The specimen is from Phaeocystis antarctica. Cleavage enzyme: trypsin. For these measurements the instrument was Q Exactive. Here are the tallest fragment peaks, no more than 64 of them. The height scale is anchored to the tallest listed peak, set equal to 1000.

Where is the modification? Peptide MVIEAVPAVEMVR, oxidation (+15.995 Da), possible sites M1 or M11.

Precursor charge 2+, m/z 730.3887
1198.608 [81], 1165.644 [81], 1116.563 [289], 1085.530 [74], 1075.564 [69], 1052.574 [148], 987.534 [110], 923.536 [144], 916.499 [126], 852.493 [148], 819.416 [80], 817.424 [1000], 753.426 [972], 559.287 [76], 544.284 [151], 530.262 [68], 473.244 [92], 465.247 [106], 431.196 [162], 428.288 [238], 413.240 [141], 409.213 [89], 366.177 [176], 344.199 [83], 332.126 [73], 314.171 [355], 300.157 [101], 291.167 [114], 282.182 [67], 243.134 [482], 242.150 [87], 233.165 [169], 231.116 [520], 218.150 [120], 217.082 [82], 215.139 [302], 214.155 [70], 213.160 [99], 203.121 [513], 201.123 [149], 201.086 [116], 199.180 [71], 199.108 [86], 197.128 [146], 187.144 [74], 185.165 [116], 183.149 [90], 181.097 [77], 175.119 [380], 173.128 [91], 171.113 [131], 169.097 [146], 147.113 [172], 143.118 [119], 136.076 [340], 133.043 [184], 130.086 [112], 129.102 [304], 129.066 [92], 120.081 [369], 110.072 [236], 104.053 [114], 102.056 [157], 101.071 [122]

With the modification at M11, the peptide reads MVIEAVPAVEM[+15.9949]VR. Ion(s) b2+ at 231.116, y7+ at 817.424 and y10+ at 1116.563: match for M11, no match for M1.

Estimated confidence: 99%
Annotation: 102.056: immonium E, 104.053: immonium M, 175.119: y1+, 203.121: a2+, 231.116: b2+, 300.157: int. EAV, 314.171: int. IEA, 344.199: b3+, 409.213: y7++, 413.240: int. VIEA, 473.244: b4+, 544.284: b5+, 753.426: y7-CH4SO+, 817.424: y7+, 852.493: y8-CH4SO+, 916.499: y8+, 923.536: y9-CH4SO+, 987.534: y9+, 1052.574: y10-CH4SO+, 1116.563: y10+